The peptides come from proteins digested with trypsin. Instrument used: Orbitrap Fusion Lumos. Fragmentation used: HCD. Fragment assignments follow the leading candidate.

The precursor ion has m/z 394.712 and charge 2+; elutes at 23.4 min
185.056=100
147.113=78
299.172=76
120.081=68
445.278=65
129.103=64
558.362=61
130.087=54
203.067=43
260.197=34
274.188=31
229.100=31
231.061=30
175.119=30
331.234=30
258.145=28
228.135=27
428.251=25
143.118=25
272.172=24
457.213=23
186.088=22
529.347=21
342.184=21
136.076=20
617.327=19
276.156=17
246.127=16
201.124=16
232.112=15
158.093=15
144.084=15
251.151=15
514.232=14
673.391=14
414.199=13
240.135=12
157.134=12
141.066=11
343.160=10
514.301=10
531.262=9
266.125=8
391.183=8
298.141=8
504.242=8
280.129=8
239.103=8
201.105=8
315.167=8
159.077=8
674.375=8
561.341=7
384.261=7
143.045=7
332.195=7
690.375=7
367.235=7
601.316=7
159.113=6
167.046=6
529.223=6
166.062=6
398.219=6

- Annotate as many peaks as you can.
  147.113 is y1, 260.197 is y2, 331.234 is y3, 445.278 is y4, 558.362 is y5, 673.391 is y6, 231.061 is b2, 529.223 is b5, 129.103 is y1-18, 130.087 is y1-17, 428.251 is y4-17, 203.067 is a2, 299.172 is LNA internal, 343.160 is DLN internal, 414.199 is DLNA internal

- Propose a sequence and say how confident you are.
  DDLNAIK (confidence 99%)

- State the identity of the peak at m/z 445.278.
  m/z 445.278 = y4; the last 4 residues (NAIK), charge 1+.